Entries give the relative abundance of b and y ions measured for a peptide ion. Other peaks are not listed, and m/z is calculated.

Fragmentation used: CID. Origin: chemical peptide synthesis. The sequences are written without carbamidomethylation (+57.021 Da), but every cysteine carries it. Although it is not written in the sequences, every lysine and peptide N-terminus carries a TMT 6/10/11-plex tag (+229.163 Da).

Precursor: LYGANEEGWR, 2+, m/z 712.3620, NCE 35
1081.470; 100 = y9
1006.504; 91 = b7
418.220; 85 = y3
877.462; 79 = b6
547.262; 72 = y4
343.254; 54 = b1
918.406; 51 = y8
506.318; 40 = b2
1063.526; 37 = b8
634.376; 23 = b4
748.419; 21 = b5
1249.605; 19 = b9
563.339; 17 = b3
790.348; 11 = y6
861.385; 11 = y7
676.305; 8 = y5
361.198; 3 = y2
431.196; 3 = y7++
541.239; 1 = y9++

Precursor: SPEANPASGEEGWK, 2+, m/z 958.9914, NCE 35
1189.605; 100 = y9
728.378; 72 = b5
619.377; 40 = y3
1600.781; 31 = y13
1021.515; 30 = y7
543.298; 25 = b3
748.419; 25 = y4
934.483; 25 = y6
1298.606; 22 = b11
1374.685; 22 = y11
614.335; 21 = b4
376.276; 20 = y1
1303.648; 20 = y10
1169.564; 19 = b10
317.202; 17 = b1
800.894; 17 = y13++
896.468; 13 = b7
825.430; 9 = b6
1092.552; 8 = y8
1541.707; 8 = b13
877.462; 7 = y5
983.500; 7 = b8
562.355; 6 = y2
1355.628; 5 = b12
595.306; 4 = y9++
1040.521; 3 = b9
1503.728; 2 = y12

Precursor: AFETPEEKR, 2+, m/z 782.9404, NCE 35
532.377; 100 = y2
577.318; 86 = b3
1033.504; 61 = b7
678.366; 52 = b4
775.419; 52 = b5
988.562; 49 = y6
887.515; 48 = y5
661.419; 33 = y3
904.461; 28 = b6
1264.673; 25 = y8
1390.762; 21 = b8
1117.605; 19 = y7
301.207; 18 = b1
695.885; 15 = b8++
448.276; 13 = b2
494.785; 13 = y6++
632.840; 11 = y8++

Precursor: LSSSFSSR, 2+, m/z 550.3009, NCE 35
757.348; 100 = y7
925.483; 67 = b7
751.419; 61 = b5
838.451; 54 = b6
343.254; 45 = b1
604.350; 45 = b4
517.318; 44 = b3
175.119; 30 = y1
670.315; 25 = y6
496.251; 18 = y4
430.286; 17 = b2
583.283; 11 = y5
248.629; 6 = y4++
262.151; 5 = y2
349.183; 5 = y3
335.661; 1 = y6++

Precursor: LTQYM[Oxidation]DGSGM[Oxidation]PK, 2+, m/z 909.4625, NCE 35
821.439; 100 = y6
997.486; 74 = b6
473.328; 47 = y2
1345.597; 21 = b10
343.254; 16 = b1
735.424; 16 = b4
882.459; 16 = b5
376.276; 11 = y1
572.361; 11 = b3
677.385; 11 = y4
444.302; 5 = b2
738.339; 5 = y11++
1083.501; 5 = y8
1141.540; 5 = b8
1246.565; 5 = y9
1475.671; 5 = y11

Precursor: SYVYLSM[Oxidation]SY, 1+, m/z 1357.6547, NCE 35
1176.581; 100 = b8
579.334; 48 = b3
855.481; 45 = b5
779.328; 40 = y6
742.397; 32 = b4
942.513; 28 = b6
1089.549; 12 = b7
416.149; 9 = y3
480.266; 8 = b2
1041.460; 3 = y8
878.396; 2 = y7